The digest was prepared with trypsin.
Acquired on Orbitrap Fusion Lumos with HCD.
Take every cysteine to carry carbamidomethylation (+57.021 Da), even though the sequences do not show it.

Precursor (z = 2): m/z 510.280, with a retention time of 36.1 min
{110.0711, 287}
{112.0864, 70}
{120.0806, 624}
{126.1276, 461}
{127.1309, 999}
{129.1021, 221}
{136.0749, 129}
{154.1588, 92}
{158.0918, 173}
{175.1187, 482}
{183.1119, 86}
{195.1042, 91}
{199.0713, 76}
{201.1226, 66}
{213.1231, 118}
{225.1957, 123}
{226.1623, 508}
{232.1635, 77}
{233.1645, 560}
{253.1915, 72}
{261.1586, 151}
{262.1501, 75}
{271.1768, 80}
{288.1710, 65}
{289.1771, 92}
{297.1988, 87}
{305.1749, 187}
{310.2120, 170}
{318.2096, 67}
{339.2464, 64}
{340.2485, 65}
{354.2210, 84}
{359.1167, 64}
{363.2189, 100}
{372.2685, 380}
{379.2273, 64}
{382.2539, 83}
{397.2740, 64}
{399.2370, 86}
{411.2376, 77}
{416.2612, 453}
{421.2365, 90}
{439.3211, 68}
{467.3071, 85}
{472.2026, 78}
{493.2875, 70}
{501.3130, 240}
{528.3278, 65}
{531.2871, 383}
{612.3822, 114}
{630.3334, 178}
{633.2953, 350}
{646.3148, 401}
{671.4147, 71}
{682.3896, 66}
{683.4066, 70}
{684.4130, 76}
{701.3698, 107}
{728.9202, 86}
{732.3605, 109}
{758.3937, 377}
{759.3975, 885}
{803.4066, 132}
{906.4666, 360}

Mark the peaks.
175.12 (y1); 416.26 (y3); 531.29 (y4); 646.31 (y5); 759.40 (y6); 906.47 (y7); 261.16 (b2); 732.36 (b6); 158.09 (y1-NH3); 271.18 (y2-NH3); 399.24 (y3-NH3); 233.16 (a2); 359.12 (DDQ internal); 472.20 (LDDQ internal); 112.09 (immonium R-NH3); 120.08 (immonium F)

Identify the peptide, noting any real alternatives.
IFLDDQLR (0.99)

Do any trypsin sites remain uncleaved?
Missed cleavages: none.

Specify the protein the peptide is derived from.
asparagine synthase (glutamine-hydrolyzing) (asnB, A0AA45LC04), residues 441 to 448.